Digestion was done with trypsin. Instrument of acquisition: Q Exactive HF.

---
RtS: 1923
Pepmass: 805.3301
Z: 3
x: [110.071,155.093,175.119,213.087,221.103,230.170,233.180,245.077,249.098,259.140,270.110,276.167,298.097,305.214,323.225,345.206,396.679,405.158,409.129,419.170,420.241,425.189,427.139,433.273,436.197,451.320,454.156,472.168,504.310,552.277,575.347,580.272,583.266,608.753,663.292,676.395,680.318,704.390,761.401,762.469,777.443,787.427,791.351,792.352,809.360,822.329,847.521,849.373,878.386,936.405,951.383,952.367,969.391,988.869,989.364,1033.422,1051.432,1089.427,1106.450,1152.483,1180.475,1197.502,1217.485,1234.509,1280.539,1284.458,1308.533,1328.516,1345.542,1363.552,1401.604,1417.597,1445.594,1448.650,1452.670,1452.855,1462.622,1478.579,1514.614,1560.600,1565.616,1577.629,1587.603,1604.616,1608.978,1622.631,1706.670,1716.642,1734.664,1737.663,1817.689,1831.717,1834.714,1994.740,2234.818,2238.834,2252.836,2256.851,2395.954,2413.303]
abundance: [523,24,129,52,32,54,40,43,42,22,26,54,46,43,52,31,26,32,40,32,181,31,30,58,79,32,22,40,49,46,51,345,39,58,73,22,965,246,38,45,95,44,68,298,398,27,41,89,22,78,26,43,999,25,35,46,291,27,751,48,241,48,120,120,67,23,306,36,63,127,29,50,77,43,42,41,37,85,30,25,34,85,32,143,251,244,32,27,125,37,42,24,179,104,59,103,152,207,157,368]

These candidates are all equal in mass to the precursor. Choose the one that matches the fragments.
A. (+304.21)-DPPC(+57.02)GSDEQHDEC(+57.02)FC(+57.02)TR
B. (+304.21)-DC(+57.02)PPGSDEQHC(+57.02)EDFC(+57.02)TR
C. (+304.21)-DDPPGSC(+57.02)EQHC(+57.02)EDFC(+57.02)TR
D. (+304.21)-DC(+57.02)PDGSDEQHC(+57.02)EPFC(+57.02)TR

Answer: D
Matched fragment ions of the b and y series: 7 for A, 10 for B, 7 for C and 27 for D.

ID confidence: very strong, 99%
Ion assignments: 969.391 y_7, 680.318 y_5, 1106.450 y_8, 110.071 immonium H, 809.360 y_6, 580.272 b_2, 1308.533 b_9, 792.352 b_4, 1051.432 b_7, 1622.631 y_13, 1180.475 b_8, 420.241 b_1, 1834.714 y_15, 1604.616 y_13-H2O, 175.119 y_1, 1363.552 y_10, 1734.664 b_12, 1217.485 y_9-NH3, 1234.509 y_9, 1994.740 y_16, 849.373 b_5, 1478.579 y_11, 436.197 y_3, 936.405 b_6, 1445.594 b_10, 663.292 y_5-NH3, 791.351 y_6-H2O, 1280.539 a_9, 1345.542 y_10-H2O, 608.753 y_9-H2O^2+, 276.167 y_2, 213.087 internal-PD, 1417.597 a_10, 1152.483 a_8, 298.097 internal-HC(+57.02), 1033.422 b_7-H2O, 552.277 a_2, 952.367 y_7-NH3, 245.077 internal-DE, 305.214 tag ion, 1817.689 y_15-NH3, 409.129 internal-HC(+57.02)E-H2O, 472.168 internal-PDGSD, 583.266 y_4, 1737.663 y_14, 989.364 y_16-NH3^2+, 1565.616 y_12, 1706.670 a_12, 419.170 y_3-NH3, 1587.603 b_11-H2O, 405.158 internal-PFC(+57.02), 427.139 internal-HC(+57.02)E, 1716.642 b_12-H2O, 1089.427 y_8-NH3, 270.110 internal-PDG, 951.383 y_7-H2O, 988.869 y_16-H2O^2+, 1831.717 b_13, 259.140 y_2-NH3